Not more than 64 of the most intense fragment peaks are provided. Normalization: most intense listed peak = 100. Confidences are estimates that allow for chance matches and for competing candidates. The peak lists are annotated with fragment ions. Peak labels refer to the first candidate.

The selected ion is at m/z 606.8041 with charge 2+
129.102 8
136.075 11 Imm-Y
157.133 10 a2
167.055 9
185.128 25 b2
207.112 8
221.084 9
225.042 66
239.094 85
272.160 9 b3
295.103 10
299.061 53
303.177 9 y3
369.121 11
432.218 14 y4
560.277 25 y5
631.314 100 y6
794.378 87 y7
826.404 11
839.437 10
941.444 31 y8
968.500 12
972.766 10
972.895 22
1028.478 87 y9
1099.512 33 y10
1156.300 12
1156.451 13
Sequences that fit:
1) IASFYAQEAGR (prob. 99%)
Formula: C54H81N15O17
Share of listed intensity explained: 56%
Cleavages seen: 8 of 10
Source protein: Clathrin heavy chain (SS50377_14164, V6LQ88)
Position in protein: 665-675
Organism: Spironucleus salmonicida

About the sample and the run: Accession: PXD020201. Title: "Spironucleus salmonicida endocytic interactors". The sample was obtained from Spironucleus salmonicida. The study looks at the endocytic system of Giardia lamblia and related metamonads, including clathrin heavy chain (CHC) and light chain across lineages. For Spironucleus salmonicida, HA-tagged CHC interactors were identified by native (non-cross-linked) co-immunoprecipitation, with co-IPs from non-transgenic wild-type parasites as controls. Conditions of this sample: extract: native anti-HA co-immunoprecipitation eluate. Digested with trypsin. Note that the instrument was Orbitrap Fusion Lumos.